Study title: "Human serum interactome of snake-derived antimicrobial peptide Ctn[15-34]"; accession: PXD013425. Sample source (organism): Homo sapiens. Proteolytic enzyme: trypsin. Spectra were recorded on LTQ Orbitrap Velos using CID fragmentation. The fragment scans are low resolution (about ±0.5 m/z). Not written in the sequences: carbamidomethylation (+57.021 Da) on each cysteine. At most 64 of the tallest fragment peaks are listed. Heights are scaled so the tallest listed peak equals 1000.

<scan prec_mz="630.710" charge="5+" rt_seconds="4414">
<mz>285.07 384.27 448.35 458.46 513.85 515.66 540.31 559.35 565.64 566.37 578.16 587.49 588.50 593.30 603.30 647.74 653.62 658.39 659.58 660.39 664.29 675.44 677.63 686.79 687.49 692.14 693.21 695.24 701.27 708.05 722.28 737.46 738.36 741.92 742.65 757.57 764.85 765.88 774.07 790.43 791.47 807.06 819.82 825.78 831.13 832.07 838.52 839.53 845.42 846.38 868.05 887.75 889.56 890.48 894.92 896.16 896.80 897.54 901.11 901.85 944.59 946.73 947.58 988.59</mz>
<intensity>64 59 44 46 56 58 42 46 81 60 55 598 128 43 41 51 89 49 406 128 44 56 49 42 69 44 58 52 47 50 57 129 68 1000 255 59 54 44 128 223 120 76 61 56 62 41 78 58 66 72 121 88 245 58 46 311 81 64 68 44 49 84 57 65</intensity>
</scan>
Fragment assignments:
448.35,y4
675.44,y6 +QV
790.43,y7 +D
889.56,y8 +V
587.49,y10++ +FH
774.07,y13++ +EED
838.52,y14++ +E
946.73,y16++ +DT
565.64,b9++
659.58,b16+++
868.05,b21+++
737.46,b12++ or b6-NH3
791.47,y7 isotope
890.48,y8 isotope
Ranked matches:
1. GKWERPFEVKDTEEEDFHVDQVTTVK with an M+1 precursor, 90%
Calculated mass: 3147.5149 Da
Bonds covered: 10 of 25
Species: Homo sapiens
Neutral mass: 3148.514 Da (M+1 peak)
Order not fixed by the main ion series: G1-V9, D11-T12, E14-D16, F17-H18, T23-K26